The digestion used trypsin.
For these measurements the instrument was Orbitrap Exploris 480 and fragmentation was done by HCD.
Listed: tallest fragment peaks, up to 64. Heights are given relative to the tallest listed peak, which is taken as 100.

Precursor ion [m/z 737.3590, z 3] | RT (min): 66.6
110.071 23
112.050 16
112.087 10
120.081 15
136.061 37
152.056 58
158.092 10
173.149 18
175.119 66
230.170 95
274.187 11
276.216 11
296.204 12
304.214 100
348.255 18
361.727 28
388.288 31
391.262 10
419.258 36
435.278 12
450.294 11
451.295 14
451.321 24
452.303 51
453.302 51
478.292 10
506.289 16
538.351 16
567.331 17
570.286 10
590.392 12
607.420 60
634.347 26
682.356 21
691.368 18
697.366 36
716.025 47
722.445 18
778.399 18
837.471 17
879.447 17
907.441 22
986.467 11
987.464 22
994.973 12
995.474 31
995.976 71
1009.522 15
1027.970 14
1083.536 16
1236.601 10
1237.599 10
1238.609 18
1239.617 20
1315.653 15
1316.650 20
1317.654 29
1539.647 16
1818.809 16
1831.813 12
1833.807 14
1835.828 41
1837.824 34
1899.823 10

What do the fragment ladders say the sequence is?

From precursor m/z 737.3590 and charge 3+, the neutral mass comes to 2209.055 Da.

y ladder, read from the C-terminal end, beginning with water plus a proton (19.018):
y1 175.119: +156.101 = R
y2 607.420: +432.301 = K(+304.21)
y3 722.445: +115.025 = D
y4 837.471: +115.026 = D
y6 1009.522: +172.051 = a gap consistent with D + G
How far from the last y ion to MH+? 1200.54 = a gap, not read here

With a proton (1.007) as the starting point, the b ladder from the N-terminus reads:
b1 419.258: +418.251 = N with the terminal +304.21
b2 506.289: +87.031 = S
b3 634.347: +128.058 = Q
b4 691.368: +57.021 = G
b5 778.399: +87.031 = S
b6 907.441: +129.042 = E

b 907.441 plus y 1009.522 differs from the neutral mass plus two protons by 294.11 = a gap consistent with F + M(+15.99), or M + Y

Result: [TMTpro]-NSQGSE[294.11][172.051]DDK[TMTpro]R, incomplete where a mass is shown.

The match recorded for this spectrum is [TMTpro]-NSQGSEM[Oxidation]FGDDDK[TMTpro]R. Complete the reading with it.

M[Oxidation]F accounts for the 294.11 gap (calc. 294.104).
GD accounts for the 172.051 gap (calc. 172.048).
The peptide's calculated mass is 2209.057 Da.

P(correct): 0.99
Assignments: y1 = 175.119, y2 = 607.420, y2(2+) = 304.214, y3 = 722.445, y3(2+) = 361.727, y4 = 837.471, y6 = 1009.522, b1 = 419.258, b2 = 506.289, b3 = 634.347, b4 = 691.368, b5 = 778.399, b6 = 907.441, y1-NH3 = 158.092, y2-NH3 = 590.392, y7-NH3(2+) = 570.286, b12-CH4SO = 1539.647, a1 = 391.262, a2 = 478.292, a6 = 879.447, p-CH4SO(3+) = 716.025, immonium R-NH3 = 112.087, immonium F = 120.081